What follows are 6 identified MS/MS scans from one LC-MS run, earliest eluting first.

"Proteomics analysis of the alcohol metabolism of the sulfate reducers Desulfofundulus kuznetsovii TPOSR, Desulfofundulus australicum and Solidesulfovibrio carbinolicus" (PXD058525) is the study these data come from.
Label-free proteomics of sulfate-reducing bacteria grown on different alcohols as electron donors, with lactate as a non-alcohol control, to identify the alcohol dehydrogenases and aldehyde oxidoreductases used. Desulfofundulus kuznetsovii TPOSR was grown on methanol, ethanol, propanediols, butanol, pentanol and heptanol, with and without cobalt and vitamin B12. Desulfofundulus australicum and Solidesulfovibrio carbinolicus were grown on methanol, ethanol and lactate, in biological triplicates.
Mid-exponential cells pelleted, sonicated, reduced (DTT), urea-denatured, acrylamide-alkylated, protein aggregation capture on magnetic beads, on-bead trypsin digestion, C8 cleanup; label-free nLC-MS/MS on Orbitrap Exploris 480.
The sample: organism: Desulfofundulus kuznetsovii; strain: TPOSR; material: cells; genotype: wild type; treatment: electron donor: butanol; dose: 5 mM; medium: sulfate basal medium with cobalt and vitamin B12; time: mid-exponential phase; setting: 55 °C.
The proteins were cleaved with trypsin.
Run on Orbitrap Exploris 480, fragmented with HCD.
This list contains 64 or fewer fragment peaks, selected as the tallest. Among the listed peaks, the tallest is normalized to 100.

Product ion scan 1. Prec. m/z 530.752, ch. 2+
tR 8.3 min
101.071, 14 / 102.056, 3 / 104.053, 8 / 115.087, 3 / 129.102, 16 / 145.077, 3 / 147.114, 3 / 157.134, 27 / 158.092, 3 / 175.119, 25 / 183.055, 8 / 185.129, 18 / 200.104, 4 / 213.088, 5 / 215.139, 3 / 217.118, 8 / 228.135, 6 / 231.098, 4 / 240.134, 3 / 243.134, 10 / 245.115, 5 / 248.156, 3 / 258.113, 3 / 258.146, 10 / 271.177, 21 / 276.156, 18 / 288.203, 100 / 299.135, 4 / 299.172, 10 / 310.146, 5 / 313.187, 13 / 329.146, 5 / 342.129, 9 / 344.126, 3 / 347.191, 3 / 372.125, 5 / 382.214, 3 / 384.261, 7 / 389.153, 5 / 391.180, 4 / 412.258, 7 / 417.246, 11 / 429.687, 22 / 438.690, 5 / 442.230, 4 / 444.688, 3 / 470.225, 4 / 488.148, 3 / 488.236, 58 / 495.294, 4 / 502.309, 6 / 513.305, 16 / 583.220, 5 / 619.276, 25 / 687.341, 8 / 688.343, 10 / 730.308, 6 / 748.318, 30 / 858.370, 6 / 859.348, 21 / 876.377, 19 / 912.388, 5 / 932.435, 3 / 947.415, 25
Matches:
- LAQEMPDEK - almost certain
Theoretical neutral mass: 1059.4907 Da; Neutral mass: 1059.489 Da
Peaks accounted for: 101.07 = imm(Q), 102.06 = imm(E), 104.05 = imm(M), 129.10 = y1-H2O, 147.11 = y1, 157.13 = a2, 185.13 = b2, 200.10 = AQ internal, 213.09 = PD internal, 258.15 = y2-H2O, 276.16 = y2, 313.19 = b3, 329.15 = AQE internal, 342.13 = PDE internal, 344.13 = MPD internal, 391.18 = y3, 429.69 = y7-H2O^2, 438.69 = y7^2, 442.23 = b4, 470.23 = y4-H2O, 488.24 = y4, 619.28 = y5, 730.31 = y6-H2O, 748.32 = y6, 858.37 = y7-H2O, 859.35 = y7-NH3, 876.38 = y7, 947.42 = y8

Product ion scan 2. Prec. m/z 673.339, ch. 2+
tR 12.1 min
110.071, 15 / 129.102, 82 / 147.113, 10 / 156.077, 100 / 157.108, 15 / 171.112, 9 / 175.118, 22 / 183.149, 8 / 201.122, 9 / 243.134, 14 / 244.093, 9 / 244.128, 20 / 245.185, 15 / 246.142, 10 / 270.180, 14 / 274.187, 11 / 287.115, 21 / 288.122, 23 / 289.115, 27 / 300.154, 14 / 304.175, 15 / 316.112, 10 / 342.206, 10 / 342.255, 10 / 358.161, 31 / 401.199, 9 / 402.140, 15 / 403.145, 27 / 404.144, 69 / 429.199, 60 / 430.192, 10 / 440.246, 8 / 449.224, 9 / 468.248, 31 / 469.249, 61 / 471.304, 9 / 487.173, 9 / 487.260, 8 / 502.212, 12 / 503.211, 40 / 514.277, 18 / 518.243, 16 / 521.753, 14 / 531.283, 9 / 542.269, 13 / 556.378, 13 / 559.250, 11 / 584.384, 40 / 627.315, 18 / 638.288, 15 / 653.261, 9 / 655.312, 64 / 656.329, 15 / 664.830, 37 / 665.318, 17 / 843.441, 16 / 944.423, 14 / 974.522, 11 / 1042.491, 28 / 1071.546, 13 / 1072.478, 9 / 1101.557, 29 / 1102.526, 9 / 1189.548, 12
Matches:
- RFPPGMEEQVR - highly likely
Theoretical neutral mass: 1344.6609 Da; Neutral mass: 1344.663 Da
Peaks accounted for: 157.11 = y1-H2O, 175.12 = y1, 274.19 = y2, 304.18 = b2, 521.75 = y9^2, 531.28 = y4, 664.83 = prec-NH3^2, 944.42 = b8, 1042.49 = y9, 1072.48 = b9, 1189.55 = y10

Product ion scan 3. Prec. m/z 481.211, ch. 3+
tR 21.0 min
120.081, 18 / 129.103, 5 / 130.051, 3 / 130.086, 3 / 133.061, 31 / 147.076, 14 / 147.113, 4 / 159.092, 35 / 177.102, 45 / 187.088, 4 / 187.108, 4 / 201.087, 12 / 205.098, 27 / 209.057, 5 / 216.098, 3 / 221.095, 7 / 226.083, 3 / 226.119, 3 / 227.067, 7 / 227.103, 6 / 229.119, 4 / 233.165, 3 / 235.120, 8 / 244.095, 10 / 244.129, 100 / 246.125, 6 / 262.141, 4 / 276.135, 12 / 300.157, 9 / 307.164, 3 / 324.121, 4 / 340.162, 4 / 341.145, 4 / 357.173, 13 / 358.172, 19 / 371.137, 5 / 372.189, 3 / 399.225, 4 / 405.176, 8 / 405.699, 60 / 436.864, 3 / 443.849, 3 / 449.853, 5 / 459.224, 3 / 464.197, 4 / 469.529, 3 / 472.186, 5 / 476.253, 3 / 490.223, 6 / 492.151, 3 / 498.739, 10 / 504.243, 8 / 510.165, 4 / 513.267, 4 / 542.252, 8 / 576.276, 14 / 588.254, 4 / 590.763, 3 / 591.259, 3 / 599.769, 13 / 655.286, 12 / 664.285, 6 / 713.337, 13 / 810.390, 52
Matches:
- DQDSWPHWQDK - almost certain
Theoretical neutral mass: 1440.6058 Da; Neutral mass: 1440.611 Da
Peaks accounted for: 129.10 = y1-H2O, 130.09 = y1-NH3, 147.11 = y1, 159.09 = imm(W), 187.09 = y3-NH3^2, 216.10 = a2, 226.08 = b2-H2O, 227.07 = b2-NH3, 235.12 = PH internal, 244.10 = b2, 244.13 = y2-H2O, 262.14 = y2, 357.17 = y5^2, 372.19 = y3-H2O, 405.70 = y6^2, 490.22 = y7-NH3^2, 498.74 = y7^2, 542.25 = y8^2, 576.28 = y4, 590.76 = y9-H2O^2, 591.26 = y9-NH3^2, 599.77 = y9^2, 655.29 = y10-NH3^2, 664.29 = PHWQD internal, 713.34 = y5, 810.39 = y6

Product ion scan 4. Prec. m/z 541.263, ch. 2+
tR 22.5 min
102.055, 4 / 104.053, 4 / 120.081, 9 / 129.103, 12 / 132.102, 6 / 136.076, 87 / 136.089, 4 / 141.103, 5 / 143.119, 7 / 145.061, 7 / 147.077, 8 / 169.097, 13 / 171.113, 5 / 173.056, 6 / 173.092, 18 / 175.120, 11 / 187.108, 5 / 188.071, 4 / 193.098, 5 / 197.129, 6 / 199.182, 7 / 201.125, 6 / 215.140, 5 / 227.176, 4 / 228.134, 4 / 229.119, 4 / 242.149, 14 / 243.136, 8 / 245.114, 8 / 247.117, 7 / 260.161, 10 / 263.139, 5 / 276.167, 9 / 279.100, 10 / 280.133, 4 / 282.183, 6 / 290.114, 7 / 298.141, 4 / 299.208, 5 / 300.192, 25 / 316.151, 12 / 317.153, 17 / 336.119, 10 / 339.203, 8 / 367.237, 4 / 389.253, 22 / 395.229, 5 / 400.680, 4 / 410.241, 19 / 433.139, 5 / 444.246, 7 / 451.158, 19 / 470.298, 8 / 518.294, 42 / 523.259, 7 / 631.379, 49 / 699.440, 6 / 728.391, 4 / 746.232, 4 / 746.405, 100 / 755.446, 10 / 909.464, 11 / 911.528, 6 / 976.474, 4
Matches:
- DGYDLELTR - almost certain
Theoretical neutral mass: 1080.5088 Da; Neutral mass: 1080.511 Da
Peaks accounted for: 102.06 = imm(E), 136.08 = imm(Y), 145.06 = a2, 173.06 = b2, 175.12 = y1, 197.13 = LT-H2O internal, 201.13 = DL-CO internal, 215.14 = LT internal, 229.12 = DL internal, 243.14 = LE internal, 276.17 = y2, 279.10 = YD internal, 336.12 = b3, 389.25 = y3, 433.14 = b4-H2O, 518.29 = y4, 631.38 = y5, 728.39 = y6-H2O, 746.41 = y6, 909.46 = y7

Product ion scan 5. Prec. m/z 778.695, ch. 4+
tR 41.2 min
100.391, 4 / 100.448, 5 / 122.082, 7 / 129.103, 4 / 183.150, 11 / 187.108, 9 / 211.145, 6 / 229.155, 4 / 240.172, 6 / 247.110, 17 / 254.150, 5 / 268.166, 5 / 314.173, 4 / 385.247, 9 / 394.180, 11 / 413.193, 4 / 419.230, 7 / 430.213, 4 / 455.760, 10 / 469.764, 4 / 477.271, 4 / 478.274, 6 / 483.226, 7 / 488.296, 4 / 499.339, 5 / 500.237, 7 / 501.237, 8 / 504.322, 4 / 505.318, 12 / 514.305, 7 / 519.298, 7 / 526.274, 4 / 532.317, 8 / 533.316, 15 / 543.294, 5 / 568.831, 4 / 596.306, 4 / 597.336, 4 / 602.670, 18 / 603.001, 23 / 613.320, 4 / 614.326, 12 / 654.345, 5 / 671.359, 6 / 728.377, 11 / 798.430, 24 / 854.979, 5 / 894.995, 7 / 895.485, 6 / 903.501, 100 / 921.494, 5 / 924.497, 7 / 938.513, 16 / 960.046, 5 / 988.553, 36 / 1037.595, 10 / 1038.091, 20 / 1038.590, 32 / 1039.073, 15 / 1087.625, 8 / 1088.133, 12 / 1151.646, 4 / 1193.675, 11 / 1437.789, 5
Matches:
- QMGLLQGPIVVGIPISATGKNIYFDRPVK - almost certain
Theoretical neutral mass: 3110.7314 Da; Neutral mass: 3110.751 Da
Peaks accounted for: 129.10 = y1-H2O, 183.15 = PI-CO internal, 211.15 = PI internal, 229.16 = y2-NH3, 268.17 = GPI internal, 430.21 = b4, 499.34 = y4, 519.30 = y8^2, 526.27 = b5-NH3, 543.29 = b5, 597.34 = y5-NH3, 602.67 = y16^3, 603.00 = y16^3 isotope, 671.36 = b6, 728.38 = b7, 798.43 = y14^2, 854.98 = y15^2, 895.00 = y16-NH3^2, 903.50 = y16^2, 921.49 = b9-NH3, 924.50 = y7, 938.51 = b9, 960.05 = y17^2, 988.55 = y18^2, 1037.60 = b10, 1038.09 = b21^2, 1038.59 = b21^2 isotope, 1087.63 = y20^2, 1088.13 = y20^2 isotope, 1193.68 = b12, 1437.79 = y12

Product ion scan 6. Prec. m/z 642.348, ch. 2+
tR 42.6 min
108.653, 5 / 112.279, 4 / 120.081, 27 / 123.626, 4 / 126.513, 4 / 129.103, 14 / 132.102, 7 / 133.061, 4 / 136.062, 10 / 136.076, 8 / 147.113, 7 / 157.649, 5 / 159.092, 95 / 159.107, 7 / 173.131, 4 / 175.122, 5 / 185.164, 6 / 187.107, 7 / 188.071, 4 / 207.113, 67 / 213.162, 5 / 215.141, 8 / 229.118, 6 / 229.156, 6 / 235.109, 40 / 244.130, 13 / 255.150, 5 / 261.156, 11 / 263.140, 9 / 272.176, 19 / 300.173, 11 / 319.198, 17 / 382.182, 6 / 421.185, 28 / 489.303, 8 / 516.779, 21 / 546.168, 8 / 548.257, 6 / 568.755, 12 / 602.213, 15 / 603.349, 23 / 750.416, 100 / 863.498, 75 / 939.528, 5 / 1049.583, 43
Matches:
- SFWLFNGITAK - highly likely
Theoretical neutral mass: 1282.6710 Da; Neutral mass: 1282.681 Da
Peaks accounted for: 120.08 = imm(F), 129.10 = y1-H2O, 147.11 = y1, 159.09 = imm(W), 207.11 = a2, 215.14 = IT internal, 235.11 = b2, 272.18 = WL-CO internal, 300.17 = WL internal, 319.20 = y3, 421.19 = b3, 489.30 = y5, 516.78 = y9-NH3^2, 603.35 = y6, 750.42 = y7, 863.50 = y8, 1049.58 = y9